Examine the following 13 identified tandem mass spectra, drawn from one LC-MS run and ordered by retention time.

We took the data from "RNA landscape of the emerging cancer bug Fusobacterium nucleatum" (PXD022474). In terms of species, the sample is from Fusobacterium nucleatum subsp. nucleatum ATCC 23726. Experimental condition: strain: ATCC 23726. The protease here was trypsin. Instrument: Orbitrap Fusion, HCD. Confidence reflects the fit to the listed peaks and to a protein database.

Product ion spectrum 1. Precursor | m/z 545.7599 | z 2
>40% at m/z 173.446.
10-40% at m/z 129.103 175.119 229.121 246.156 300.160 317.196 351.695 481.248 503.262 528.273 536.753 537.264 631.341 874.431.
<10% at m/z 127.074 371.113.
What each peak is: 175.119 [y1 +R] | 246.156 [y2 +A] | 503.262 [y4 +QE] | 631.341 [y5 +K] | 351.695 [y6++ +A] | 874.431 [y8 +GD] | 481.248 [y9++ +S] | 371.113 [b4-H2O] | 536.753 [parent-H2O++]
Peptide: ESGDAKQEAR (confident, 99%)
Calculated mass: 1089.5051 Da
Intensity explained: 44%
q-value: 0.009
From protein: Bacterial extracellular solute-binding protein, family 7 (HMPREF0397_0438, D5RB53)
Location: 30-39

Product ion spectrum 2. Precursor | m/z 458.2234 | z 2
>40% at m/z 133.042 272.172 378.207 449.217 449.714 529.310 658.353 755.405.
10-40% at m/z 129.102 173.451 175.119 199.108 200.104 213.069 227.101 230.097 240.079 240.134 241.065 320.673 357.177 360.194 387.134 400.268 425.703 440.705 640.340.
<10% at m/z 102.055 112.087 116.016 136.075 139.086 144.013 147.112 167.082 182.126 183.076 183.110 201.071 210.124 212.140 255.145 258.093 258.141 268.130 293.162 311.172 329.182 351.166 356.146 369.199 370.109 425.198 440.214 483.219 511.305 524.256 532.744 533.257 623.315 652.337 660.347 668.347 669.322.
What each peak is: 175.119 [y1 +R] | 272.172 [y2 +P] | 400.268 [y3 +K] | 529.310 [y4 +E] | 658.353 [y5 +E] | 755.405 [y6 +P] | 378.207 [y6++] | 258.093 [b2 +C[Carbamidomethyl]P] | 387.134 [b3 +E] | 255.145 [y2-NH3] | 511.305 [y4-H2O] | 640.340 [y5-H2O] | 320.673 [y5-H2O++] | 369.199 [y6-H2O++] | 240.079 [b2-H2O] | 133.042 [a1] | 230.097 [a2] | 449.217 [parent-H2O++] | 199.108 [PE-CO internal] | 227.101 [PE internal] | 356.146 [PEE internal] | 102.055 [imm(E)] | 112.087 [imm(R-NH3)]
Peptide: C[Carbamidomethyl]PEEKPR (confident, 99%)
Calculated mass: 914.4280 Da
Intensity explained: 60%
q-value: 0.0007
From protein: Queuine tRNA-ribosyltransferase (tgt, Q8RDN0)
Location: 240-246

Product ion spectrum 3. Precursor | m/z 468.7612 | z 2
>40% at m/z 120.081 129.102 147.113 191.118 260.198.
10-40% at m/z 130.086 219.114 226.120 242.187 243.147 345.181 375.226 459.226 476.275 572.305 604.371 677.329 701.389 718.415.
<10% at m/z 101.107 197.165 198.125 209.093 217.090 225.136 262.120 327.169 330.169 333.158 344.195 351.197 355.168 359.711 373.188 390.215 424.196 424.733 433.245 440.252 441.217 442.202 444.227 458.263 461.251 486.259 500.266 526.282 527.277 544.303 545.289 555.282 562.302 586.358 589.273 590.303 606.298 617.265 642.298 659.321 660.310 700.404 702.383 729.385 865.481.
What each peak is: 147.113 [y1 +K] | 260.198 [y2 +L] | 375.226 [y3 +D] | 476.275 [y4 +T] | 604.371 [y5 +K] | 718.415 [y6 +N] | 359.711 [y6++] | 865.481 [y7 +F] | 433.245 [y7++] | 219.114 [b2 +AF] | 333.158 [b3 +N] | 461.251 [b4 +K] | 562.302 [b5 +T] | 677.329 [b6 +D] | 129.102 [y1-H2O] | 130.086 [y1-NH3] | 242.187 [y2-H2O] | 458.263 [y4-H2O] | 586.358 [y5-H2O] | 700.404 [y6-H2O] | 701.389 [y6-NH3] | 351.197 [y6-NH3++] | 424.733 [y7-NH3++] | 444.227 [b4-NH3] | 659.321 [b6-H2O] | 191.118 [a2] | 243.147 [NK internal] | 262.120 [FN internal] | 327.169 [KTD-H2O internal] | 330.169 [TDL internal] | 344.195 [NKT internal] | 345.181 [KTD internal] | 390.215 [FNK internal] | 459.226 [NKTD internal] | 101.107 [imm(K)] | 120.081 [imm(F)]
Peptide: AFNKTDLK (confident, 99%)
Calculated mass: 935.5076 Da
Intensity explained: 85%
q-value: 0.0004
From protein: Acetyl-CoA C-acetyltransferase (atoB, D5RE94)
Location: 300-307

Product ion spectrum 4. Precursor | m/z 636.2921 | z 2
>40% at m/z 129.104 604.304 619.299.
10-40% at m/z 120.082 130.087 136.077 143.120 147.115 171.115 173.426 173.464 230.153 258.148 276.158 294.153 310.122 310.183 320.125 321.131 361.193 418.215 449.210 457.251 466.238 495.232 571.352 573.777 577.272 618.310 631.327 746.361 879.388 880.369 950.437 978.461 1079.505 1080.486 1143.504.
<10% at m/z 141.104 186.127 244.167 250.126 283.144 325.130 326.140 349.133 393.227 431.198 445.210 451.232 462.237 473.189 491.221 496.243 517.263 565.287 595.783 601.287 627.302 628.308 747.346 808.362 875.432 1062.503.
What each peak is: 147.115 [y1 +K] | 294.153 [y2 +M[Oxidation]] | 393.227 [y3 +V] | 1143.504 [y10] | 186.127 [b2 +KG] | 462.237 [b4 +FE] | 577.272 [b5 +D] | 879.388 [b8 +AC[Carbamidomethyl]A] | 978.461 [b9 +V] | 129.104 [y1-H2O] | 130.087 [y1-NH3] | 230.153 [y2-CH4SO] | 746.361 [y7-CH4SO] | 1079.505 [y10-CH4SO] | 445.210 [b4-NH3] | 604.304 [parent-CH4SO++] | 627.302 [parent-H2O++] | 120.082 [imm(F)]
Peptide: KGFEDAC[Carbamidomethyl]AVM[Oxidation]K (probable, 90%)
Calculated mass: 1270.5686 Da
Intensity explained: 35%
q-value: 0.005
From protein: L-lactate dehydrogenase (ldh, Q8RED8)
Location: 296-306

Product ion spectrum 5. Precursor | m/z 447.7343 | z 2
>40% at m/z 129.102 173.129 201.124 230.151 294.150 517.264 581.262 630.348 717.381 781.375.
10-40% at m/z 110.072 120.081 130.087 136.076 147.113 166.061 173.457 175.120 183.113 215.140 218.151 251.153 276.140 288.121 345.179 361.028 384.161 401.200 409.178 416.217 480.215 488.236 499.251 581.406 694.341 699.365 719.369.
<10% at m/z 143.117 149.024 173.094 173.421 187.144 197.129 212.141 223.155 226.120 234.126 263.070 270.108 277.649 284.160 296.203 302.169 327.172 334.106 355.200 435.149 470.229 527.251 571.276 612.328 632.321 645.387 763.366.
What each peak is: 147.113 [y1 +K] | 294.150 [y2 +M[Oxidation]] | 409.178 [y3 +D] | 480.215 [y4 +A] | 581.262 [y5 +T] | 694.341 [y6 +L] | 781.375 [y7 +S] | 201.124 [b2 +IS] | 129.102 [y1-H2O] | 130.087 [y1-NH3] | 230.151 [y2-CH4SO] | 276.140 [y2-H2O] | 345.179 [y3-CH4SO] | 416.217 [y4-CH4SO] | 517.264 [y5-CH4SO] | 630.348 [y6-CH4SO] | 717.381 [y7-CH4SO] | 763.366 [y7-H2O] | 183.113 [b2-H2O] | 173.129 [a2] | 270.108 [TAD-H2O internal] | 288.121 [TAD internal] | 334.106 [ADM[Oxidation] internal]
Peptide: ISLTADM[Oxidation]K (confident, 99%)
Calculated mass: 893.4528 Da
Intensity explained: 69%
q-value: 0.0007
From protein: 8-amino-7-oxononanoate synthase (bioF, D5RDM5)
Location: 349-356

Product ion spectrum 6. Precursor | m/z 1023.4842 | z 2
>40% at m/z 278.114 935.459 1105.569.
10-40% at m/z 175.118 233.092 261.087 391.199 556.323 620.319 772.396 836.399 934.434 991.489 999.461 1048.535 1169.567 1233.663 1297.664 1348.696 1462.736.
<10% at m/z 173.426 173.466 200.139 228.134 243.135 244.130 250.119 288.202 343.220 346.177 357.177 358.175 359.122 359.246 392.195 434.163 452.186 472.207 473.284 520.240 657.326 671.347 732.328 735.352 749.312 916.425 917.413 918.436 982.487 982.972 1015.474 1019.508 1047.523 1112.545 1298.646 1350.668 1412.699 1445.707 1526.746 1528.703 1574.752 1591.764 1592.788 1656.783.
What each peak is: 175.118 [y1 +R] | 288.202 [y2 +I] | 359.246 [y3 +A] | 473.284 [y4 +N] | 620.319 [y5 +M[Oxidation]] | 735.352 [y6 +D] | 836.399 [y7 +T] | 999.461 [y8 +Y] | 1112.545 [y9 +I] | 1169.567 [y10 +G] | 1297.664 [y11 +K] | 1412.699 [y12 +D] | 1526.746 [y13 +N] | 278.114 [b2 +YN] | 391.199 [b3 +I] | 520.240 [b4 +E] | 749.312 [b6 +ND] | 934.434 [b8 +KG] | 1047.523 [b9 +I] | 556.323 [y5-CH4SO] | 671.347 [y6-CH4SO] | 772.396 [y7-CH4SO] | 935.459 [y8-CH4SO] | 1105.569 [y10-CH4SO] | 1233.663 [y11-CH4SO] | 1348.696 [y12-CH4SO] | 1462.736 [y13-CH4SO] | 261.087 [b2-NH3] | 916.425 [b8-H2O] | 917.413 [b8-NH3] | 250.119 [a2] | 991.489 [parent-CH4SO++] | 200.139 [NI-CO internal] | 228.134 [NI internal] | 243.135 [IE internal] | 244.130 [DK internal] | 357.177 [NIE internal] | 358.175 [NDK internal] | 359.122 [END internal] | 472.207 [IEND internal]
Peptide: YNIENDKGIYTDM[Oxidation]NAIR (confident, 99%)
Calculated mass: 2044.9524 Da
Intensity explained: 80%
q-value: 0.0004
From protein: Aspartate--ammonia ligase (asnA, P58824)
Location: 86-102

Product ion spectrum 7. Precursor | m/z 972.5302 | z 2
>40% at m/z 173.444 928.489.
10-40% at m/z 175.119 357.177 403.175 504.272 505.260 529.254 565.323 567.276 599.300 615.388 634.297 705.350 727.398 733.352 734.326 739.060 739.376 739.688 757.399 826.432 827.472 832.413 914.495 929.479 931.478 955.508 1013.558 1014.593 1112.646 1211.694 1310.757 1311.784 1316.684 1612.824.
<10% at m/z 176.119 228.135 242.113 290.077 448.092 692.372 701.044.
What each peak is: 175.119 [y1 +R] | 615.388 [y6] | 827.472 [y8 +PD] | 914.495 [y9 +S] | 1013.558 [y10 +V] | 1112.646 [y11 +V] | 1211.694 [y12 +V] | 1310.757 [y13 +V] | 733.352 [b7] | 832.413 [b8 +V] | 931.478 [b9 +V] | 599.300 [b12-NH3++] | 705.350 [a7]
Peptide: GFKGDEVVVVSPDVGGVKR (probable, 90%)
Calculated mass: 1943.0476 Da
Intensity explained: 38%
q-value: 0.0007
From protein: Ribose-phosphate pyrophosphokinase (prs, Q8RHM2)
Location: 162-180

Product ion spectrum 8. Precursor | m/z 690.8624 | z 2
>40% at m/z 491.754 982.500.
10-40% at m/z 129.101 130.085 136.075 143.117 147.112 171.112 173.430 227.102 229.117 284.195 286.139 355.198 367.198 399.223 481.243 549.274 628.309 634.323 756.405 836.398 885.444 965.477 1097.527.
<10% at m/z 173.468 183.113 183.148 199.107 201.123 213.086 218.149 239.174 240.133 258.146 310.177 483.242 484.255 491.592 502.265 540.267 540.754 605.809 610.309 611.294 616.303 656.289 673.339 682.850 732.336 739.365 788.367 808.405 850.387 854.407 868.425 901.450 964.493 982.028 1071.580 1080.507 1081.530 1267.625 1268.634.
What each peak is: 147.112 [y1 +K] | 310.177 [y2 +Y] | 367.198 [y3 +G] | 481.243 [y4 +N] | 628.309 [y5 +F] | 756.405 [y6 +K] | 885.444 [y7 +E] | 982.500 [y8 +P] | 491.754 [y8++] | 1097.527 [y9 +D] | 549.274 [y9++] | 605.809 [y10++ +L] | 1267.625 [y11 +G] | 634.323 [y11++] | 171.112 [b2 +LG] | 284.195 [b3 +L] | 399.223 [b4 +D] | 129.101 [y1-H2O] | 130.085 [y1-NH3] | 611.294 [y5-NH3] | 739.365 [y6-NH3] | 868.425 [y7-NH3] | 964.493 [y8-H2O] | 965.477 [y8-NH3] | 483.242 [y8-NH3++] | 1080.507 [y9-NH3] | 540.267 [y9-H2O++] | 540.754 [y9-NH3++] | 143.117 [a2] | 199.107 [PE-CO internal] | 201.123 [LD-CO internal] | 213.086 [DP internal] | 227.102 [PE internal] | 229.117 [LD internal] | 240.133 [EK-H2O internal] | 258.146 [EK internal] | 286.139 [GLD internal] | 355.198 [PEK internal] | 502.265 [PEKF internal] | 136.075 [imm(Y)] | 1268.634 [y11 iso1]
Peptide: LGLDPEKFNGYK (confident, 99%)
Calculated mass: 1379.7085 Da
Intensity explained: 83%
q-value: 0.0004
From protein: ABC transporter, solute-binding protein (HMPREF0397_0709, D5RBX4)
Location: 151-162

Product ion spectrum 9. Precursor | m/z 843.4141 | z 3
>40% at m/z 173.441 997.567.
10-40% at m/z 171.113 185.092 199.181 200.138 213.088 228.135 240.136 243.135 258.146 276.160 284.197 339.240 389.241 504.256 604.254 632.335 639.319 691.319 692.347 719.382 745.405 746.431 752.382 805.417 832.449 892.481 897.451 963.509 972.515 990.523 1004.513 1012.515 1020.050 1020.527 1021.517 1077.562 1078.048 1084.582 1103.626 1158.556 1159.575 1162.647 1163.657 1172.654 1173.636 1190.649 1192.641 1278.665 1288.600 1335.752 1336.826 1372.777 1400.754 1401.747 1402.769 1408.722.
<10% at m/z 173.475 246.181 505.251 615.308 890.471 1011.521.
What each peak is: 276.160 [y2 +EK] | 389.241 [y3 +L] | 632.335 [y5 +QD] | 745.405 [y6 +L] | 892.481 [y7 +F] | 1021.517 [y8 +E] | 1278.665 [y10 +EK] | 1158.556 [y18++] | 213.088 [b2 +DP] | 258.146 [y2-H2O] | 615.308 [y5-NH3] | 1004.513 [y8-NH3] | 897.451 [y14-H2O++] | 1011.521 [y16-NH3++] | 185.092 [a2]
Peptide: DPYNNIEFKEEKEFLQDLEK (probable, 90%)
Calculated mass: 2527.2118 Da
Intensity explained: 24%
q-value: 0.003
From protein: Diguanylate phosphodiesterase (HMPREF0397_1836, D5RF50)
Location: 218-237

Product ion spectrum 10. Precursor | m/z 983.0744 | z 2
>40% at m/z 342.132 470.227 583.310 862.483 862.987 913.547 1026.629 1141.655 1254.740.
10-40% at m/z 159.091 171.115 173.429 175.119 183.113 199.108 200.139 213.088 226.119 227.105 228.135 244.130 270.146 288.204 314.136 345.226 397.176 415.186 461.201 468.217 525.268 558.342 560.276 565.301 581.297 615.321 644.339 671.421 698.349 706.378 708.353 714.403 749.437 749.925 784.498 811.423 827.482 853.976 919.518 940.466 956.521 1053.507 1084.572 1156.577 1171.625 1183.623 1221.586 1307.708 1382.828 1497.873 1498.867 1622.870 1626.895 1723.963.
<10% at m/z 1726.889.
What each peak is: 175.119 [y1 +R] | 345.226 [y3 +LG] | 558.342 [y5 +NV] | 671.421 [y6 +I] | 784.498 [y7 +I] | 913.547 [y8 +E] | 1026.629 [y9 +I] | 1141.655 [y10 +D] | 1254.740 [y11 +L] | 1382.828 [y12 +K] | 1497.873 [y13 +D] | 749.437 [y13++] | 1626.895 [y14 +E] | 1723.963 [y15 +P] | 862.483 [y15++] | 583.310 [b5] | 853.976 [y15-NH3++] | 565.301 [b5-H2O] | 171.115 [LG internal] | 200.139 [IN-CO internal] | 228.135 [IN internal] | 244.130 [DK internal] | 342.132 [PED internal] | 470.227 [PEDK internal] | 862.987 [y15++ iso1] | 1498.867 [y13 iso1]
Peptide: KLPEDKLDIEIINVLGR (probable, 85%); else KLPEDKLDIELINVLGR (unlikely, 15%)
Calculated mass: 1964.1306 Da
Intensity explained: 60%
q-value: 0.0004
From protein: Tetratricopeptide repeat protein (HMPREF0397_0107, D5RA72)
Location: 27-43

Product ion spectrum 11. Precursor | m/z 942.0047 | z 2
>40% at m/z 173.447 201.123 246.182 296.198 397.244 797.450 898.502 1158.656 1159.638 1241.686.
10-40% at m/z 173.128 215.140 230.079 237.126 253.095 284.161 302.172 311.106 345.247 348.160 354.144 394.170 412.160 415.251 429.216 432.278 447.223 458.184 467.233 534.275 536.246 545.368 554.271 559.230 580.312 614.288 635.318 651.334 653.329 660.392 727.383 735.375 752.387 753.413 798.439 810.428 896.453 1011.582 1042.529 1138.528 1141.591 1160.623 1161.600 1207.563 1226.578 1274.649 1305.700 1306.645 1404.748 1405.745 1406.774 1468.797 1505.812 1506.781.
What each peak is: 246.182 [y2 +VK] | 345.247 [y3 +V] | 432.278 [y4 +S] | 545.368 [y5 +L] | 660.392 [y6 +D] | 797.450 [y7 +H] | 898.502 [y8 +T] | 1011.582 [y9 +I] | 1158.656 [y10 +F] | 1305.700 [y11 +M[Oxidation]] | 201.123 [b2 +LS] | 415.251 [b4 +LT] | 1241.686 [y11-CH4SO] | 1404.748 [y12-CH4SO] | 296.198 [b3-H2O] | 397.244 [b4-H2O] | 1274.649 [b11-CH4SO] | 173.128 [a2] | 284.161 [SLT-H2O internal] | 302.172 [SLT internal] | 1405.745 [y12-CH4SO iso1]
Peptide: LSLTYM[Oxidation]FITHDLSVVK (confident, 99%)
Calculated mass: 1881.9910 Da
Intensity explained: 49%
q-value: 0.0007
From protein: ABC transporter, ATP-binding protein (oppF4, D5RBU9)
Location: 199-214

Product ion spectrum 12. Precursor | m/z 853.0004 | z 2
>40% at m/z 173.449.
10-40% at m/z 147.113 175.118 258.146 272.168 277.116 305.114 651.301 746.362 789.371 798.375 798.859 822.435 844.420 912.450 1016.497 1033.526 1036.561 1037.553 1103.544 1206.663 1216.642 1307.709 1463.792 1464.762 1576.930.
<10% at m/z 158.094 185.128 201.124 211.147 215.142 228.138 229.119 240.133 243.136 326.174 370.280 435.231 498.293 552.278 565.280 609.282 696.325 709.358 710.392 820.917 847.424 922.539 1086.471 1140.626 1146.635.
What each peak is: 175.118 [y1 +R] | 709.358 [y5] | 822.435 [y6 +I] | 1036.561 [y8 +TL] | 1206.663 [y10 +GL] | 1307.709 [y11 +T] | 1463.792 [y13 +GV] | 158.094 [y1-NH3]
Peptide: KLGVTGLTLIEYLER (confident, 99%)
Calculated mass: 1703.9822 Da
Intensity explained: 21%
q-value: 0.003
From protein: Small ribosomal subunit protein uS4 (rpsD, Q8RE43)
Location: 74-88

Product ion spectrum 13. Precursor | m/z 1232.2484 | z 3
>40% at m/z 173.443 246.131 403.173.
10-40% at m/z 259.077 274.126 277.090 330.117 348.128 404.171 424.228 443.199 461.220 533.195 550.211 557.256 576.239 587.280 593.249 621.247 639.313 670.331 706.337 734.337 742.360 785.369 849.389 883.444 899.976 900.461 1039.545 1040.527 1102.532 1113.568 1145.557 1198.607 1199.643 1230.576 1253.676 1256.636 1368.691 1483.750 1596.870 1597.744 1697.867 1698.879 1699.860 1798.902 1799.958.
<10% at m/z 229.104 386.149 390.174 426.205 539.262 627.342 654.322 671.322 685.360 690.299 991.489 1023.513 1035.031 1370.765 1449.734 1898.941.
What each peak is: 424.228 [y3 +NYK] | 639.313 [y5 +SQ] | 883.444 [y7 +PF] | 1039.545 [y8 +R] | 1253.676 [y10 +TL] | 627.342 [y10++] | 1368.691 [y11 +D] | 1483.750 [y12 +D] | 742.360 [y12++] | 1697.867 [y14 +TL] | 1798.902 [y15 +T] | 899.976 [y15++] | 1145.557 [y20++] | 274.126 [b2 +C[Carbamidomethyl]L] | 403.173 [b3 +E] | 550.211 [b4 +M[Oxidation]] | 621.247 [b5 +A] | 734.337 [b6 +L] | 1113.568 [y20-CH4SO++] | 670.331 [b6-CH4SO] | 246.131 [a2] | 593.249 [a5] | 706.337 [a6] | 330.117 [EM[Oxidation]A-H2O internal] | 348.128 [EM[Oxidation]A internal] | 390.174 [LEM[Oxidation] internal] | 1698.879 [y14 iso1]
Peptide: C[Carbamidomethyl]LEM[Oxidation]ALDGTLDGLSASM[Oxidation]VTTLDDTLRPFSQNYK (probable, 90%)
Calculated mass: 3693.7212 Da
Intensity explained: 53%
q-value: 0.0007
From protein: 2-hydroxyglutaryl-CoA dehydratase D-component (hgdB, D5RC19)
Location: 80-112